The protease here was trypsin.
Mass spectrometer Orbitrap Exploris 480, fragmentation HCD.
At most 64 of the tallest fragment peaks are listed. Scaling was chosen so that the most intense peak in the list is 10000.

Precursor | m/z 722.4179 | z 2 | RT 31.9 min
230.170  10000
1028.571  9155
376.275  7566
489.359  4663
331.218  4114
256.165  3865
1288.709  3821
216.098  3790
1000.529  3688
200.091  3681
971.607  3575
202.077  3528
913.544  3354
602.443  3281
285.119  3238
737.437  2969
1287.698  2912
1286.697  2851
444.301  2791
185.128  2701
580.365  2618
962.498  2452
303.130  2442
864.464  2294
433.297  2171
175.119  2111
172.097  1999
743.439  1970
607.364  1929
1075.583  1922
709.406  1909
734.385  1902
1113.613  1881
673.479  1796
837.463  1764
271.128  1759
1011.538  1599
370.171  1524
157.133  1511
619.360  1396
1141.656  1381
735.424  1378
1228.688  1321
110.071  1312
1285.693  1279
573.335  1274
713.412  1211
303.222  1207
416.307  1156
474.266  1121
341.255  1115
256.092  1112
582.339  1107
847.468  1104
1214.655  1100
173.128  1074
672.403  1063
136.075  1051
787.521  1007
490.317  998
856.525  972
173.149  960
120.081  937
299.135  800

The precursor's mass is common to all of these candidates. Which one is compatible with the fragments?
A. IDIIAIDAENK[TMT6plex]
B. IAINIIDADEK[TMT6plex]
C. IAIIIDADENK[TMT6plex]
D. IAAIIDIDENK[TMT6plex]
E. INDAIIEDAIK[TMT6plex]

Answer: D (IAAIIDIDENK[TMT6plex]).

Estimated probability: 0.99
Peaks accounted for: 230.170 tag ion, 376.275 y1, 256.165 b3, 185.128 b2, 962.498 y6, 1075.583 y7, 734.385 y4, 157.133 a2, 619.360 y3, 713.412 precursor-H2O++, 847.468 y5, 490.317 y2